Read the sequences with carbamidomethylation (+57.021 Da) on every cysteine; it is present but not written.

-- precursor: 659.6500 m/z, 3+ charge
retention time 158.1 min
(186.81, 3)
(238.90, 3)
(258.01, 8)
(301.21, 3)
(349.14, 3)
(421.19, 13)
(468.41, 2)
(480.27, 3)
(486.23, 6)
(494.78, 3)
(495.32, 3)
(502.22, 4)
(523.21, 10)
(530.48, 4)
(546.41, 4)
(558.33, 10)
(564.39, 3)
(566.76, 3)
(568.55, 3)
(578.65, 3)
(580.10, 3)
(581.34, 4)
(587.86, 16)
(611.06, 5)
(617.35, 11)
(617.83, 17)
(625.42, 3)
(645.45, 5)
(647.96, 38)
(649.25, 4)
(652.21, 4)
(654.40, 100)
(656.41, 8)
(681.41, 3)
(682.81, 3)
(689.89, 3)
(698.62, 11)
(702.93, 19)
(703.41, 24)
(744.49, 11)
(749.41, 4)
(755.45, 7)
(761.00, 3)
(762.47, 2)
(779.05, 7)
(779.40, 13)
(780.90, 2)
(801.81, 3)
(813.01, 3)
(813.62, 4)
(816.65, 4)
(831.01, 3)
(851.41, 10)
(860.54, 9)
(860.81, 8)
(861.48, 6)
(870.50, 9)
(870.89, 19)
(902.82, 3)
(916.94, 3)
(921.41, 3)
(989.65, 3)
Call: AWYPVWNAGSTYTMAMK (confidence 0.99)
Modifications: none
Elemental formula: C92H129N21O24S2
Theoretical neutral mass: 1975.8961 Da
Precursor mass error: +16.2 ppm
Matched intensity: 22%
Cleavages seen: 8 of 16
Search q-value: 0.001
Observed mass: 1975.928 Da
Fragment assignments:
- 349.14: y3
- 480.27: y4
- 581.34: y5
- 744.49: y6
- 587.86: y11++
- 779.05: y14++
- 860.54: y15++
- 258.01: b2
- 421.19: b3
- 523.21: b9++
- 698.62: b12++
- 851.41: y15-H2O++
- 617.35: b5 or b11++

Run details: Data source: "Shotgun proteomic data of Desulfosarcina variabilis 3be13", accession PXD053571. Species sampled: Desulfosarcina variabilis str. Montpellier. Desulfosarcina variabilis 3be13, a sulfate-reducing bacterium, was grown on different organic substrates and analysed by shotgun proteomics. The design compares protein abundance across substrate adaptation conditions with biological replicates. Experimental condition: strain: 3be13; material: cell pellet. Digestion of the proteins employed trypsin. The mass spectrometer was Bruker Daltonics amaZon series. Fragment m/z values are accurate only to about 0.5.